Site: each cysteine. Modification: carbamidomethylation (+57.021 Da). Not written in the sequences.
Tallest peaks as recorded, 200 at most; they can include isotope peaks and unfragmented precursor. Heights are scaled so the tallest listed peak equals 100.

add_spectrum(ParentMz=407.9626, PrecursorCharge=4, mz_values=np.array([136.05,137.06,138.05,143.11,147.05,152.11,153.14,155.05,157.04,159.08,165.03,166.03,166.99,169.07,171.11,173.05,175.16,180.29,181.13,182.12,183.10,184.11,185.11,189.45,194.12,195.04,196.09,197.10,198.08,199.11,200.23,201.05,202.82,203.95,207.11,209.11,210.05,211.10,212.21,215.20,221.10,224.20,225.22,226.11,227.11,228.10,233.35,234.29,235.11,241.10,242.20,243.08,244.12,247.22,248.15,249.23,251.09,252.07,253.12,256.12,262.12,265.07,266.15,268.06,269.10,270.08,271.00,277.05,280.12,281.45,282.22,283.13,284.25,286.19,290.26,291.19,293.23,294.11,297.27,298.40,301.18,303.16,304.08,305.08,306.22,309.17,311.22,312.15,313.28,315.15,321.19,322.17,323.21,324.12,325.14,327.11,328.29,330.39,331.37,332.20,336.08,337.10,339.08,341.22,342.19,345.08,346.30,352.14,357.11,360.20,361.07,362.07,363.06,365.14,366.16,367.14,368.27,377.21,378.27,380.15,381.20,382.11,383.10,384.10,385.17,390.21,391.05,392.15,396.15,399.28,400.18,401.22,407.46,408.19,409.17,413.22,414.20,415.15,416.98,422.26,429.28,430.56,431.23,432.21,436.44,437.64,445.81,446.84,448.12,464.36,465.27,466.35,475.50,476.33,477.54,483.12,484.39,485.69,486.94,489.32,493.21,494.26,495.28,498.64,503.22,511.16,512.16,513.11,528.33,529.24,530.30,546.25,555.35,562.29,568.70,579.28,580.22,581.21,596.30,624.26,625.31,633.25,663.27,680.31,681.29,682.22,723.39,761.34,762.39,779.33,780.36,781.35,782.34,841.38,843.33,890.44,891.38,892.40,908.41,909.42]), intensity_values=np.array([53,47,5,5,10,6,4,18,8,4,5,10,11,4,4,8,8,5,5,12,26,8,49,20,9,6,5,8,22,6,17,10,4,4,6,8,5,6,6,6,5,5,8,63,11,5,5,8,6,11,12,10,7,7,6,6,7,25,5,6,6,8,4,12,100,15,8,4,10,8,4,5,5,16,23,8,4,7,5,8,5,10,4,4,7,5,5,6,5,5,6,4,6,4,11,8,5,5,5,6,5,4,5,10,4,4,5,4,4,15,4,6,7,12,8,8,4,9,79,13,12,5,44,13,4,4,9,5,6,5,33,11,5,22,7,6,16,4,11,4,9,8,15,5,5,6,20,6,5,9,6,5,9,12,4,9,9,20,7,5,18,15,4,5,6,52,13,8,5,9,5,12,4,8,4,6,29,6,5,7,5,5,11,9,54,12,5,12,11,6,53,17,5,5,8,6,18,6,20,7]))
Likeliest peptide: MHNQIPQVTSDGK(+8)R(+10)
Match confidence: 0.99
Also possible: n/a
Monoisotopic mass: 1627.8219 Da; Share of listed intensity explained: 29%; Observed mass: 1627.821 Da
Assigned peaks: y1 at 185.11; a2 at 241.10; b2 at 269.10; y2-H2O at 303.16; y2 at 321.19; y3-H2O at 360.20; y3 at 378.27; b3 at 383.10; b3 M+1 at 384.10; y4 at 493.21; b4 at 511.16; b4 M+1 at 512.16; y5 at 580.22; y5 M+1 at 581.21; b5 at 624.26; y6-H2O at 663.27; y6 at 681.29; y6 M+1 at 682.22; y7 at 780.36; y7 M+1 at 781.35; y8 at 908.41; y8 M+1 at 909.42

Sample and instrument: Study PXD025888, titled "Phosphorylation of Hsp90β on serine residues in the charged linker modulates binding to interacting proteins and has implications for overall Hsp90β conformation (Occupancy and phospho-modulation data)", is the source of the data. organism=Homo sapiens. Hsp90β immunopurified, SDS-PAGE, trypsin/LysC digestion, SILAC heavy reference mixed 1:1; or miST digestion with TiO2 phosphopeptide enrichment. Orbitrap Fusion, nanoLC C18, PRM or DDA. Acquired on Orbitrap Fusion. Fragment m/z values are accurate only to about 0.5.